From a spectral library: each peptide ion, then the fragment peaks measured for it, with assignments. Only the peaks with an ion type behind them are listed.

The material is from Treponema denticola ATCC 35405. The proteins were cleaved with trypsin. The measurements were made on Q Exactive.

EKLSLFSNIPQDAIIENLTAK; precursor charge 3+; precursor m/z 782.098
<peaks>
mz 120.081 intens 766 F immonium
mz 129.102 intens 584 y(1)-H2O
mz 130.086 intens 172 y(1)-NH3
mz 147.113 intens 347 y(1)
mz 198.123 intens 205 int(PQ-CO)
mz 200.139 intens 196 y(2)-H2O
mz 201.124 intens 169 y(2)-NH3
mz 202.082 intens 262 int(SN)
mz 218.150 intens 237 y(2)
mz 226.118 intens 701 int(PQ)
mz 240.134 intens 268 b(2)-H2O
mz 243.133 intens 134 int(IE)
mz 244.092 intens 282 int(QD)
mz 258.145 intens 144 b(2)
mz 300.155 intens 146 int(DAI)
mz 319.197 intens 389 y(3)
mz 341.145 intens 999 int(PQD)
mz 349.150 intens 143 int(FSN)
mz 353.218 intens 136 b(3)-H2O
mz 357.177 intens 299 int(IEN)
mz 371.229 intens 158 b(3)
mz 412.182 intens 513 int(PQDA)
mz 432.281 intens 163 y(4)
mz 525.268 intens 235 int(PQDAI)
mz 546.325 intens 300 y(5)
mz 657.360 intens 156 y(6)-H2O
mz 675.367 intens 451 y(6)
mz 788.451 intens 655 y(7)
mz 901.532 intens 260 y(8)
mz 919.488 intens 238 b(8)
mz 972.572 intens 175 y(9)
mz 1032.570 intens 152 b(9)
mz 1087.601 intens 250 y(10)
mz 1312.707 intens 198 y(12)
</peaks>
Estimated confidence: 99%

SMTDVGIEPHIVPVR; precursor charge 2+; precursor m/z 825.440
<peaks>
mz 175.119 intens 225 y(1)
mz 191.085 intens 476 a(2)
mz 215.139 intens 58 int(IE-CO)
mz 217.082 intens 119 int(TD)
mz 219.080 intens 413 b(2)
mz 235.119 intens 213 int(PH)
mz 243.133 intens 52 int(IE)
mz 320.127 intens 85 b(3)
mz 348.122 intens 52 int(MTD)
mz 348.202 intens 75 int(PHI)
mz 354.214 intens 73 y(3)-NH3
mz 371.240 intens 414 y(3)
mz 373.171 intens 50 int(TDVG)
mz 409.256 intens 131 y(7)^2
mz 417.143 intens 102 b(4)-H2O
mz 435.154 intens 162 b(4)
mz 447.272 intens 93 int(PHIV)
mz 470.309 intens 247 y(4)
mz 573.233 intens 60 b(6)-H2O
mz 583.392 intens 153 y(5)
mz 591.245 intens 54 b(6)
mz 720.454 intens 67 y(6)
mz 817.505 intens 999 y(7)
mz 928.533 intens 54 y(8)-H2O
mz 946.546 intens 296 y(8)
mz 1059.631 intens 111 y(9)
mz 1116.654 intens 672 y(10)
mz 1215.720 intens 147 y(11)
mz 1330.750 intens 122 y(12)
mz 1431.808 intens 91 y(13)
</peaks>
Estimated confidence: 99%

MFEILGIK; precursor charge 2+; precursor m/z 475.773
<peaks>
mz 120.081 intens 639 F immonium
mz 129.102 intens 259 y(1)-H2O
mz 130.086 intens 223 y(1)-NH3
mz 143.118 intens 85 int(LG-CO)
mz 147.113 intens 415 y(1)
mz 171.113 intens 53 int(LG)
mz 199.180 intens 60 int(IL-CO)
mz 215.139 intens 176 int(EI-CO)
mz 227.175 intens 70 int(IL)
mz 243.134 intens 160 int(EI)
mz 249.123 intens 148 int(FE-CO)
mz 251.121 intens 999 a(2)
mz 260.197 intens 139 y(2)
mz 277.118 intens 477 int(FE)
mz 279.116 intens 131 b(2)
mz 284.196 intens 162 int(ILG)
mz 317.218 intens 492 y(3)
mz 390.202 intens 170 int(FEI)
mz 408.157 intens 65 b(3)
mz 413.239 intens 173 int(EILG)
mz 430.302 intens 431 y(4)
mz 543.386 intens 215 y(5)
mz 654.417 intens 90 y(6)-H2O
mz 672.428 intens 294 y(6)
mz 819.496 intens 220 y(7)
</peaks>
Estimated confidence: 99%